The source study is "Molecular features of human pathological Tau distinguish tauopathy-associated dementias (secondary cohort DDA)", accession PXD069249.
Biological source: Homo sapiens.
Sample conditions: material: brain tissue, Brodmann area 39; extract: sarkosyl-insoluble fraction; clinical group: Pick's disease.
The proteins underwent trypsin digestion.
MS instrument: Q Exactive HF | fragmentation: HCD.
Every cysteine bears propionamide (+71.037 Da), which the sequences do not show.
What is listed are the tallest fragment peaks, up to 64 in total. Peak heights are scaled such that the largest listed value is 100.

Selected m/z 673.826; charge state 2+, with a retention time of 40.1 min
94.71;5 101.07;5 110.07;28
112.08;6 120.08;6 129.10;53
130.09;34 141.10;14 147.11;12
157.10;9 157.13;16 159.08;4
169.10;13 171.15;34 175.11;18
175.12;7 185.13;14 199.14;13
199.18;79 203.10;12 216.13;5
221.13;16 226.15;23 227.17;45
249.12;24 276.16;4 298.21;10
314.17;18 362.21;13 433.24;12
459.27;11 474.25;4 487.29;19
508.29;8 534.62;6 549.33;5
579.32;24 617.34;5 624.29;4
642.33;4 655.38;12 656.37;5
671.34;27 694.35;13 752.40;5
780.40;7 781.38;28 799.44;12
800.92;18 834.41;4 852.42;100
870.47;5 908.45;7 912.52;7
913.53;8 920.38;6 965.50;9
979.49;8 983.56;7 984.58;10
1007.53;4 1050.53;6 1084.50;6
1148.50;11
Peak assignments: 276.16 = y2 | 920.38 = y8 | 1148.50 = y10 | 624.29 = y11++ | 199.14 = b2 | 314.17 = b3 | 1084.50 = y10-CH4SO | 171.15 = a2 | 110.07 = immonium H
ID: VVDLM[Oxidation]AHMASKE
Certainty: low
Close rivals: VVDLMAHM[Oxidation]ASKE [low]
Localization is not certain.
Measured neutral mass: 1345.637 Da